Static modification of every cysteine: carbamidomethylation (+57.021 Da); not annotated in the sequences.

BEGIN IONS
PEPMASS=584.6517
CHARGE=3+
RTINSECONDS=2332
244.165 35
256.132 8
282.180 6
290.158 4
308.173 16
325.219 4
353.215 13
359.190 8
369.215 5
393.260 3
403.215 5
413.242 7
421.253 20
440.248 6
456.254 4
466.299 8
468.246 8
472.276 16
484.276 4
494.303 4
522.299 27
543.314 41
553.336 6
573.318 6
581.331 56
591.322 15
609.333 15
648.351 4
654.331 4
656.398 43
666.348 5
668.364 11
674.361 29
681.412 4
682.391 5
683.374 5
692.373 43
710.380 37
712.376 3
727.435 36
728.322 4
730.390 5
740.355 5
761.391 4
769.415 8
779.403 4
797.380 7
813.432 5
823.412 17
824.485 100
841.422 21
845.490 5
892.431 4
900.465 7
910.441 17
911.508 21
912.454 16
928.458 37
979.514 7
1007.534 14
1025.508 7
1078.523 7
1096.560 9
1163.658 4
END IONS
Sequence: GIHLTSTMSPAIALDPK (99%)
PTMs: none
Elemental formula: C77H130N20O24S
Calculated mass: 1750.9288 Da
Source protein: Large ribosomal subunit protein uL1 (rplA, A5FIJ0)
Residues: 211-227
Precursor neutral mass: 1750.933 Da
Assigned peaks:
  244.165 y2
  359.190 y3
  472.276 y4
  543.314 y5
  656.398 y6
  727.435 y7
  824.485 y8
  911.508 y9
  666.348 y13(2+)
  308.173 b3
  421.253 b4
  522.299 b5
  609.333 b6
  710.380 b7
  841.422 b8
  928.458 b9
  1025.508 b10
  1096.560 b11
  290.158 b3-H2O
  591.322 b6-H2O
  692.373 b7-H2O
  823.412 b8-H2O
  910.441 b9-H2O
  1078.523 b11-H2O
  393.260 a4
  682.391 a7
  813.432 a8
  900.465 a9
  282.180 int. PAI
  353.215 int. PAIA
  369.215 int. SPAI
  403.215 int. LTST
  413.242 int. IALD
  466.299 int. PAIAL
  581.331 int. PAIALD

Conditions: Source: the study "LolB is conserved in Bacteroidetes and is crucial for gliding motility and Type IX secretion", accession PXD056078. The sample analysed here came from Flavobacterium johnsoniae. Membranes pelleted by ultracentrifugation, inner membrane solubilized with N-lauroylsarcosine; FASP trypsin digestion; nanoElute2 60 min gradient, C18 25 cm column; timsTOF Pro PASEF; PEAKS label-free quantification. The proteins had been digested by trypsin. Data acquired on timsTOF Pro.